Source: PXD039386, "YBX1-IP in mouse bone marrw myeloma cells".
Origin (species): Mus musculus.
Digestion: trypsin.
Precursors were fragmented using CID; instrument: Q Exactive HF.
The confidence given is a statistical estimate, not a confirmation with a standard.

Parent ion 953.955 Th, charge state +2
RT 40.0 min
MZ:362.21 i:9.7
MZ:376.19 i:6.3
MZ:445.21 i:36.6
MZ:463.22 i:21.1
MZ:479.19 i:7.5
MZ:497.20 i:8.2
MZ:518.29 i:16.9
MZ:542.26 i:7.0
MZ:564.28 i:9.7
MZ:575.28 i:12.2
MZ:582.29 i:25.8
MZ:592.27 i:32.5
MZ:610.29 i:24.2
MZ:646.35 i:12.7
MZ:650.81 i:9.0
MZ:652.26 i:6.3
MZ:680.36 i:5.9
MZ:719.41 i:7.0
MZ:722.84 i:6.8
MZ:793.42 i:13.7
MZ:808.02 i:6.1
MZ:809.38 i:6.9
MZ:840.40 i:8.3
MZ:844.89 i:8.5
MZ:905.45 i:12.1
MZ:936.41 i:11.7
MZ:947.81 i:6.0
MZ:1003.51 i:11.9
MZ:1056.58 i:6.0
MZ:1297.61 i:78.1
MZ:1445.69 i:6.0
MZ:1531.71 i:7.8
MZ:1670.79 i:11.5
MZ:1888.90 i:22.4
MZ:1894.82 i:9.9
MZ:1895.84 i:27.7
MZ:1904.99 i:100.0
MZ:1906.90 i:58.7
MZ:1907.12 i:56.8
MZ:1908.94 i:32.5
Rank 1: LDFSFPEDYFQGVSQK, probability 0.90
PTMs: none
Molecular formula: C89H123N19O28
Intensity explained: 47%
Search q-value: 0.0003
Order not shown by the fragments: L1-F3, P6-Y9, G12-V13, S14-K16
Peak annotations:
- 362.21: y3 +SQK
- 518.29: y5 +GV
- 646.35: y6 +Q
- 793.42: y7 +F
- 1297.61: y11
- 722.84: y12(2+) +F
- 1531.71: y13 +S
- 376.19: b3 +LDF
- 463.22: b4 +S
- 610.29: b5 +F
- 445.21: b4-H2O
- 592.27: b5-H2O
- 582.29: a5
- 1906.90: p
- 497.20: int DFSF